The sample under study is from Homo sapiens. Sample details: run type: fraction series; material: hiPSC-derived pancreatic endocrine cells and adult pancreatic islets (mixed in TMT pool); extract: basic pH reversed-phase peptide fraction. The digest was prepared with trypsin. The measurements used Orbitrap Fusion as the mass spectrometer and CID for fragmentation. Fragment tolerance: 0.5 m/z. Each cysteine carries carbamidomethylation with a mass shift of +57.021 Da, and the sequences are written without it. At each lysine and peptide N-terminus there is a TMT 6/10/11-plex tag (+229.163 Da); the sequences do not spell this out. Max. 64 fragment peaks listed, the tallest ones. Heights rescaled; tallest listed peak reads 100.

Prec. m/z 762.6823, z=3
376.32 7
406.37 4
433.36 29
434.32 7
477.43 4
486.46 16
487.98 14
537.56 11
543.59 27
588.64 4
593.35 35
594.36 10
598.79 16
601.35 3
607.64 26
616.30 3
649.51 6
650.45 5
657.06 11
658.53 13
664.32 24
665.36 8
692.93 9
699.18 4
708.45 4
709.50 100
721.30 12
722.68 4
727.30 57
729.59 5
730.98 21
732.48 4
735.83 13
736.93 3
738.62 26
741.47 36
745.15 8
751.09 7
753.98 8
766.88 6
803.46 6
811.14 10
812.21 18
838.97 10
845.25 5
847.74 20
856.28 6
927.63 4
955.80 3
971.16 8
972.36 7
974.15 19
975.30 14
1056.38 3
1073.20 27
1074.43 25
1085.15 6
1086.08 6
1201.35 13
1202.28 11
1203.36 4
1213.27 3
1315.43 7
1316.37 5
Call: WAEDNEVQNCM(+15.99)ACGK
Assignment confidence: secure, 99%
PTMs: oxidation on M11 | Elemental formula: C88[13C]8H150N24[15N]2O32S3 | Mass error: -1.3 ppm | Intensity explained: 47% | Backbone bonds with an ion: 11 of 14 | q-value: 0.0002 | Protein's organism: Homo sapiens | Order not shown by the fragments: W1-E3, C13-G14
Peaks accounted for: 593.35 y3+; 543.59 y7++; 1073.20 b7+; 738.62 b10++; 607.64 y8++; 664.32 y4+; 730.98 b4+; 847.74 b12++; 974.15 b6+; 812.21 b11++; 975.30 b6+ 13C; 1201.35 b8+; 658.53 b9++; 721.30 y10++; 657.06 y9++; 1202.28 b8+ 13C; 537.56 b7++; 594.36 y3+ 13C; 811.14 y5+; 971.16 y6+; 665.36 y4+ 13C; 1315.43 b9+; 1085.15 y7+; 845.25 b5+; 1316.37 b9+ 13C; 1213.27 y8+; 601.35 b8++; 616.30 b3+; 955.80 b14++